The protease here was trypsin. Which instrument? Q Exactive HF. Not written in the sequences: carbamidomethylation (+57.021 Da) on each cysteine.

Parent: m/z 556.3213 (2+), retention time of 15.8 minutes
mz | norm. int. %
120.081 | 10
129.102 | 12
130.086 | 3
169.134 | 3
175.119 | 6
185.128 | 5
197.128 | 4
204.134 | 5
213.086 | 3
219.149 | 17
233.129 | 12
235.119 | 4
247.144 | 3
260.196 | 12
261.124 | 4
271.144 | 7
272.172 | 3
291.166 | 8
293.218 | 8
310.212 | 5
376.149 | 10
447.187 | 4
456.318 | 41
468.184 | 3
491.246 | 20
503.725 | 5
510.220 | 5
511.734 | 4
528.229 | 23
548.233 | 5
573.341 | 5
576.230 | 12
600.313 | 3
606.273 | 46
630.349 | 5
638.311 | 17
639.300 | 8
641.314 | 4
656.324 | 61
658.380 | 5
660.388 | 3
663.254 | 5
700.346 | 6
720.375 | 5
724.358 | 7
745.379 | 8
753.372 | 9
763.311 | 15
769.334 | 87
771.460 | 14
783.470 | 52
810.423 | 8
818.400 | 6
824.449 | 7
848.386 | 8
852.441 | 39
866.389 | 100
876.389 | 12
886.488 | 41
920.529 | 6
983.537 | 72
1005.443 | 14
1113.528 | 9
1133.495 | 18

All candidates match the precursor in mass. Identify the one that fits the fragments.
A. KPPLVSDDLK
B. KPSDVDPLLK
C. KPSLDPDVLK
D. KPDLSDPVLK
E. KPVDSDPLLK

Candidate D. How many b and y ions does each candidate match? 4 for A, 4 for B, 5 for C, 9 for D and 4 for E.

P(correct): 99%
Peak annotations:
129.102	y(1)-H2O+
130.086	y(1)-NH3+
260.196	y(2)+
310.212	internal PVL
456.318	y(4)+
528.229	internal PDLSD
638.311	b(6)-H2O+
639.300	b(6)-NH3+
656.324	b(6)+
658.380	y(6)+
753.372	b(7)+
771.460	y(7)+
824.449	a(8)+
852.441	b(8)+
886.488	y(8)+
983.537	y(9)+
Apparently also in the isolation window: FVPYDAESGK, charge 2, m/z 556.77; its peaks: y(2)+ 204.134, b(2)+ 247.144, y(3)+ 291.166, y(5)+ 491.246, y(6)+ 606.273, y(7)+ 769.334, y(8)+ 866.389